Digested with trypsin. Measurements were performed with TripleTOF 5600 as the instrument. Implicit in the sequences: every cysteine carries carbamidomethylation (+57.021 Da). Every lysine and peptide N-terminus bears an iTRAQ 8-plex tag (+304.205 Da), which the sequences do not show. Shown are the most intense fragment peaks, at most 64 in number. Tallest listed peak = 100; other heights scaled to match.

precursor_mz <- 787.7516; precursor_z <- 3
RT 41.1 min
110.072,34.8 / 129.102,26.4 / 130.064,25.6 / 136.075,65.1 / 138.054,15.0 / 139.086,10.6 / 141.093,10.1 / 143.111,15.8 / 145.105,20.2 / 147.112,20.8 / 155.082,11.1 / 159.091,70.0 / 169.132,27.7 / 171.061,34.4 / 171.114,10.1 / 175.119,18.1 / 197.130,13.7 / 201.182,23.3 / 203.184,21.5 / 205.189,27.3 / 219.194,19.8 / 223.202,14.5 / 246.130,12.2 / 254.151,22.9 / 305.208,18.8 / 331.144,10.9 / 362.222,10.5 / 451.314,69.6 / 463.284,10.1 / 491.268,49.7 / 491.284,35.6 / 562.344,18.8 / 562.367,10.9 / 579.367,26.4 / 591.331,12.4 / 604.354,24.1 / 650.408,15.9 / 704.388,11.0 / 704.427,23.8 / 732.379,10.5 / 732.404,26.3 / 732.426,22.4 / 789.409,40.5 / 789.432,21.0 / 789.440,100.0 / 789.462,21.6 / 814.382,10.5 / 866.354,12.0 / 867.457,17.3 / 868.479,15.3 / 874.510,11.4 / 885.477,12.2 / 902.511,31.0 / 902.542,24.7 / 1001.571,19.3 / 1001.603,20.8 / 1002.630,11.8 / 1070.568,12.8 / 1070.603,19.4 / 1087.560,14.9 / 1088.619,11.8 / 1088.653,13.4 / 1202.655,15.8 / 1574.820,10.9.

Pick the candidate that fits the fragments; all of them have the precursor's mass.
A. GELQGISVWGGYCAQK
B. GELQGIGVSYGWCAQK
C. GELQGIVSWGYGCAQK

C, i.e. GELQGIVSWGYGCAQK. Count of matched b and y ions: 10 for A, 8 for B and 12 for C.

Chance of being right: 0.99
Annotated peaks: 789.440 is b5, 159.091 is Imm-W, 451.314 is y1, 136.075 is Imm-Y, 491.284 is b2, 902.511 is b6, 579.367 is y2, 604.354 is b3, 732.426 is b4, 1001.603 is b7, 1070.603 is b8-H2O, 305.208 is cleaved tag, 562.344 is y2-NH3, 867.457 is y5, 650.408 is y3, 1087.560 is y7, 885.477 is b6-NH3, 1088.619 is b8, 463.284 is a2